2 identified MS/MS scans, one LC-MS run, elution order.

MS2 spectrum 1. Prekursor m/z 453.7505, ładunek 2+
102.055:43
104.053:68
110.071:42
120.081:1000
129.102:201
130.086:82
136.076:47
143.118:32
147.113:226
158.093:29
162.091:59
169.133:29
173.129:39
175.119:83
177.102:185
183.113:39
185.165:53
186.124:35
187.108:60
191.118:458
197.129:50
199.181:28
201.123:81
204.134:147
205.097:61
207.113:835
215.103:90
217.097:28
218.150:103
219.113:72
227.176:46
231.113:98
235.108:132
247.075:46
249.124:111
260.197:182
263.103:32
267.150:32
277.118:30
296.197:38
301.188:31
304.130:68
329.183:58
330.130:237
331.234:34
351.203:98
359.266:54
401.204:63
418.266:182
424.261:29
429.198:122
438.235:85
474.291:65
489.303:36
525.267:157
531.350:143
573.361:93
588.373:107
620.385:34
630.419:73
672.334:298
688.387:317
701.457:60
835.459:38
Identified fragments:
147.113 → y1
260.197 → y2
359.266 → y3
474.291 → y4
573.361 → y5
688.387 → y6
835.459 → y7
219.113 → b2
129.102 → y1-H2O
130.086 → y1-NH3
191.118 → a2
330.130 → int DVD
429.198 → int DVDV
120.081 → imm(F)
Likeliest peptide: AFDVDVLK (98%)
Molecular formula: C42H67N9O13 | Calculated mass: 905.4858 Da | Matched intensity: 42% | Neutral mass: 905.486 Da | Stretches of unproven order: none

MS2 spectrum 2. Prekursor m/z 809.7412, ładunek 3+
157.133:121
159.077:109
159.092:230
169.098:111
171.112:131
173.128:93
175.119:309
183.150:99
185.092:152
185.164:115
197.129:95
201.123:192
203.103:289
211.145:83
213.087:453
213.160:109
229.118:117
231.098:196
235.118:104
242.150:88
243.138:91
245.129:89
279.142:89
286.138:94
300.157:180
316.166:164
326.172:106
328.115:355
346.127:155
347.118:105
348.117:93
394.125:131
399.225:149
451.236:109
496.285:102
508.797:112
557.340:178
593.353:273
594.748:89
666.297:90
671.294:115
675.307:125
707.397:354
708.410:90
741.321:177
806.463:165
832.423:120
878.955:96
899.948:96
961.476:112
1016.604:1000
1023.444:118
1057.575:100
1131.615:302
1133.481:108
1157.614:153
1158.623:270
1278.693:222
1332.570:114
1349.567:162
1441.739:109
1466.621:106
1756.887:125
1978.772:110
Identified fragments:
175.119 → y1
593.353 → y5
707.397 → y6
806.463 → y7
1016.604 → y9
508.797 → y9^2
1131.615 → y10
1278.693 → y11
1441.739 → y12
1756.887 → y15
878.955 → y15^2
231.098 → b2
346.127 → b3
671.294 → b6
213.087 → b2-H2O
328.115 → b3-H2O
203.103 → a2
169.098 → int PA
183.150 → int LP-CO
185.164 → int LV-CO
201.123 → int DL-CO
211.145 → int LP
213.160 → int LV
229.118 → int DL
316.166 → int PAF
326.172 → int PDL
741.321 → int PAFYFD
Likeliest peptide: TEDPDLPAFYFDPLVNPIAHR (99%)
Molecular formula: C113H163N27O33 | Calculated mass: 2426.1907 Da | Matched intensity: 57% | Neutral mass: 2426.202 Da | Stretches of unproven order: T1-E2, P4-L6, P7-F9, P13-L14, P17-H20

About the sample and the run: The peptides come from proteins digested with trypsin. Source instrument: Orbitrap Fusion Lumos.